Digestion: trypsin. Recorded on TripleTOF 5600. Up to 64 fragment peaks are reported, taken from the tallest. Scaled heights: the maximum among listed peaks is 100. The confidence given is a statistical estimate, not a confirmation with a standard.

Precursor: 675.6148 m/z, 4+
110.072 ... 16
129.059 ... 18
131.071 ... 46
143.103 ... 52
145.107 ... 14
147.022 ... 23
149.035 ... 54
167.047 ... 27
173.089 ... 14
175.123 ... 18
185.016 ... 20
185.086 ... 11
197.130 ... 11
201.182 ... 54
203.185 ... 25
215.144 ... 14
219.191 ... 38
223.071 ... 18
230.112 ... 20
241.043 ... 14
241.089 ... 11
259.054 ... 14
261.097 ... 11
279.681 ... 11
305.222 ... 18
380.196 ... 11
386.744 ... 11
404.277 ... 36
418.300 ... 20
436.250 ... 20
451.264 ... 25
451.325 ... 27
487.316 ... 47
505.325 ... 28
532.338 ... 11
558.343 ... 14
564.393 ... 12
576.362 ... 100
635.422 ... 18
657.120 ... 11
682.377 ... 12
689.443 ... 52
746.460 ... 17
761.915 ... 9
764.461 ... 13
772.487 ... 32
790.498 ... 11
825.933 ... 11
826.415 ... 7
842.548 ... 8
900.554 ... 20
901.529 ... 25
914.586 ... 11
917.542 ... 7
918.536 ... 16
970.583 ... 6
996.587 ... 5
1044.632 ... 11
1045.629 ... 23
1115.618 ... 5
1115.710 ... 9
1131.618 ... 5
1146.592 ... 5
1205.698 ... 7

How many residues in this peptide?
19 residues in total.

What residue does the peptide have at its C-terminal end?
Residue: lysine (K).

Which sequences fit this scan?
{"(+304.21)-VTALTQMESAC(+45.99)VTIHEALK(+304.21)": "very strong"}

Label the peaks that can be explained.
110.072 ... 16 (immonium H)
129.059 ... 18 (none)
131.071 ... 46 (none)
143.103 ... 52 (none)
145.107 ... 14 (none)
147.022 ... 23 (none)
149.035 ... 54 (none)
167.047 ... 27 (none)
173.089 ... 14 (none)
175.123 ... 18 (none)
185.016 ... 20 (none)
185.086 ... 11 (none)
197.130 ... 11 (none)
201.182 ... 54 (none)
203.185 ... 25 (none)
215.144 ... 14 (none)
219.191 ... 38 (none)
223.071 ... 18 (none)
230.112 ... 20 (none)
241.043 ... 14 (none)
241.089 ... 11 (none)
259.054 ... 14 (none)
261.097 ... 11 (none)
279.681 ... 11 (none)
305.222 ... 18 (none)
380.196 ... 11 (none)
386.744 ... 11 (none)
404.277 ... 36 (b1)
418.300 ... 20 (none)
436.250 ... 20 (none)
451.264 ... 25 (y5 2+)
451.325 ... 27 (y1)
487.316 ... 47 (b2-H2O)
505.325 ... 28 (b2)
532.338 ... 11 (none)
558.343 ... 14 (y7 2+)
564.393 ... 12 (y2)
576.362 ... 100 (b3)
635.422 ... 18 (none)
657.120 ... 11 (none)
682.377 ... 12 (y9 2+)
689.443 ... 52 (b4)
746.460 ... 17 (y4-H2O)
761.915 ... 9 (none)
764.461 ... 13 (none)
772.487 ... 32 (b5-H2O)
790.498 ... 11 (b5)
825.933 ... 11 (y12 2+)
826.415 ... 7 (none)
842.548 ... 8 (none)
900.554 ... 20 (b6-H2O)
901.529 ... 25 (y5)
914.586 ... 11 (none)
917.542 ... 7 (none)
918.536 ... 16 (b6)
970.583 ... 6 (none)
996.587 ... 5 (none)
1044.632 ... 11 (none)
1045.629 ... 23 (none)
1115.618 ... 5 (none)
1115.710 ... 9 (none)
1131.618 ... 5 (none)
1146.592 ... 5 (none)
1205.698 ... 7 (none)

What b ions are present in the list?
b1, b2, b3, b4, b5 and b6.

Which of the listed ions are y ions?
y1, y2, y5, y7, y9 and y12.

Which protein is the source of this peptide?
Transmembrane emp24 domain-containing protein 3 (TMED3, Q9Y3Q3), residues 134 to 152.

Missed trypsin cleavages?
None.